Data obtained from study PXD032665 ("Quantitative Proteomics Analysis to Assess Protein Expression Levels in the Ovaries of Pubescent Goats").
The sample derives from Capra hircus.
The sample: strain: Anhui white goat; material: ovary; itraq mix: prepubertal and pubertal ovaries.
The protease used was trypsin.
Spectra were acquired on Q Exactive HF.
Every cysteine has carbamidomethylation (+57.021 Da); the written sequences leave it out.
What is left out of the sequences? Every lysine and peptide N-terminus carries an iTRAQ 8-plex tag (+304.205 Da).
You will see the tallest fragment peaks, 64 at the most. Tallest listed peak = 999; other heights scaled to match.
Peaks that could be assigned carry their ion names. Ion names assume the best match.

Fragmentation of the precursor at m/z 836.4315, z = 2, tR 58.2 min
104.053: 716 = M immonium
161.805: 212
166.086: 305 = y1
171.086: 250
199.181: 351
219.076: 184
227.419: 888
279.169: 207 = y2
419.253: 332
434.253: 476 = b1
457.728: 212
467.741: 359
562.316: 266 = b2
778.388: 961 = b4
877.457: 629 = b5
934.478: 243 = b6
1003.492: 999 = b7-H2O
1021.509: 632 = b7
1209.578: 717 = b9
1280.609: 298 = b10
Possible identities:
1) EQSEVGSMGALLF: 0.99
Mods: only the fixed ones
Share of listed intensity explained: 70%
Order not shown by the fragments: S3-E4, M8-G9